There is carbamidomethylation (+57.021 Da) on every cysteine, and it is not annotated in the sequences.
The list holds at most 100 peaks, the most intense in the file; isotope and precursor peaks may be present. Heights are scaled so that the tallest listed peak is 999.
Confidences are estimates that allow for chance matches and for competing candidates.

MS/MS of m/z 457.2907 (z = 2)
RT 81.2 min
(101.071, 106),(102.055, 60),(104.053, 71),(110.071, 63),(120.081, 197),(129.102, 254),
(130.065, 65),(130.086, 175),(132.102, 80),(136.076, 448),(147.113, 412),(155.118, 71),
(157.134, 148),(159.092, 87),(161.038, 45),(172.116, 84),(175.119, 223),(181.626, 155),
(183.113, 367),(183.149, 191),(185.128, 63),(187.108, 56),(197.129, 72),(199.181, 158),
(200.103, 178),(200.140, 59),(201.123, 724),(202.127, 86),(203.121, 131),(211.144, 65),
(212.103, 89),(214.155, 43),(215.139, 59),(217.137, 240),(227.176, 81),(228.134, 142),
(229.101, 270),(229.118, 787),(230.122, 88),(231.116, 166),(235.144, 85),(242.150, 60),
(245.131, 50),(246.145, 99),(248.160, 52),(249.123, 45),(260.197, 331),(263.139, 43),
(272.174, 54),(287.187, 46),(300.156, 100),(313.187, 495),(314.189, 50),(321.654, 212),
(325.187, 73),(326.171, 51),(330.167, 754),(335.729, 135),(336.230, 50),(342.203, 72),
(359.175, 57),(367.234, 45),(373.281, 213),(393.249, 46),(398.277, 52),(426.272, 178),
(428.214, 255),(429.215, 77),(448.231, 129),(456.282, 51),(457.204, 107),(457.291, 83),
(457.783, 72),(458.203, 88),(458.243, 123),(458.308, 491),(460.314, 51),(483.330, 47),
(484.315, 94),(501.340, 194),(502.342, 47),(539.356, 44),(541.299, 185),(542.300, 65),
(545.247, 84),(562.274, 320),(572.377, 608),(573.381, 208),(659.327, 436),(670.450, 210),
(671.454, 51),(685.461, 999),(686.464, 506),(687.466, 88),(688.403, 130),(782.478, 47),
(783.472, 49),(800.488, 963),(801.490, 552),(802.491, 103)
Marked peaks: 147.11 [y1] | 260.20 [y2] | 373.28 [y3] | 501.34 [y4] | 572.38 [y5] | 685.46 [y6] | 800.49 [y7] | 229.12 [b2] | 342.20 [b3] | 541.30 [b5] | 129.10 [y1-H2O] | 130.09 [y1-NH3] | 483.33 [y4-H2O] | 484.32 [y4-NH3] | 782.48 [y7-H2O] | 201.12 [a2] | 457.29 [precursor(2+)] | 300.16 [int DLA] | 313.19 [int LAQ] | 426.27 [int LAQI] | 428.21 [int DLAQ] | 101.07 [immonium Q] | 202.13 [a2 13C] | 230.12 [b2 13C] | 314.19 [int LAQ 13C] | 429.22 [int DLAQ 13C] | 502.34 [y4 13C] | 542.30 [b5 13C] | 573.38 [y5 13C] | 686.46 [y6 13C] | 687.47 [y6 13C2] | 801.49 [y7 13C] | 802.49 [y7 13C2]
Peptide call: LDLAQILK 99%
Modified residues: none
Chemical formula: C42H76N10O12
Monoisotopic mass: 912.5644 Da
Bond coverage: 7 of 7
Observed mass: 912.567 Da

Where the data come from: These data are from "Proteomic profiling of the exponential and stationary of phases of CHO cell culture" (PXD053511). Species: Cricetulus griseus. Conditions of this sample: strain: CHO-K1GS (non-antibody producing); material: cell pellet; medium: CD FortiCHO with 4 mM L-glutamine; treatment: cycloheximide before harvest; dose: 100 µg/ml for 5 min; time: 96 h (exponential phase). Protease: trypsin. Acquisition: HCD on Orbitrap Eclipse.